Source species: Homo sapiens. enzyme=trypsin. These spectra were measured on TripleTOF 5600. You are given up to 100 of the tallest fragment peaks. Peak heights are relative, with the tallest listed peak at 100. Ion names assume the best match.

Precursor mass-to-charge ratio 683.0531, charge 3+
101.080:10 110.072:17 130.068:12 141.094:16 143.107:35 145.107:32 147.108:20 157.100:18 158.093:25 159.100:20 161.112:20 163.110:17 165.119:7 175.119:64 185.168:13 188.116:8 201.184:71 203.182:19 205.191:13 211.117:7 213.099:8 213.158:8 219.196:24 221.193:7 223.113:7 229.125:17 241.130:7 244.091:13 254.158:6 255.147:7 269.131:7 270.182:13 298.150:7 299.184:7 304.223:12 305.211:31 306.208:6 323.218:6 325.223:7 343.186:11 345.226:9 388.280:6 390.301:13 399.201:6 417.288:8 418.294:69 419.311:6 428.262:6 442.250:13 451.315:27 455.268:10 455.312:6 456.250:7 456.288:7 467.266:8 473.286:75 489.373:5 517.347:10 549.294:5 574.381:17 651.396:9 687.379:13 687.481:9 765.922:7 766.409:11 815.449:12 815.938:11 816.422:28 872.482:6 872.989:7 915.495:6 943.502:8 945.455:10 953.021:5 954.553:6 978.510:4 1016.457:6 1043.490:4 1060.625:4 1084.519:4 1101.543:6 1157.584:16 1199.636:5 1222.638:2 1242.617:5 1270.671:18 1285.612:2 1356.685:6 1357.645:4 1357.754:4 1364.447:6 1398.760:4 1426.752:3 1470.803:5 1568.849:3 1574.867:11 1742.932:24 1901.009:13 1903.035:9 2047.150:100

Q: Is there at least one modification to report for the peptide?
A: Modified: yes (an iTRAQ 8-plex tag on the N-terminus).

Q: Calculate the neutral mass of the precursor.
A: The value is 2046.137 Da, the product of (m/z − 1.00728) and 3.

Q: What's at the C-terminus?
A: R (arginine).

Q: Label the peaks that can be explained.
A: [(2047.150, "prec"), (473.286, "y4"), (418.294, "b1"), (175.119, "y1"), (305.211, "intact tag"), (816.422, "y7"), (158.093, "y1-NH3"), (229.125, "y2-NH3"), (574.381, "b3"), (687.379, "y6"), (390.301, "a1"), (270.182, "internal-VGL"), (1574.867, "b12"), (945.455, "y8"), (345.226, "y3"), (687.481, "b4"), (456.250, "y4-NH3"), (1101.543, "y9"), (489.373, "a2"), (1242.617, "y11-NH3"), (1084.519, "y9-NH3")]

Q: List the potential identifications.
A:
* [+304.2054]-LVGLTGTREEVDQVAR | 99%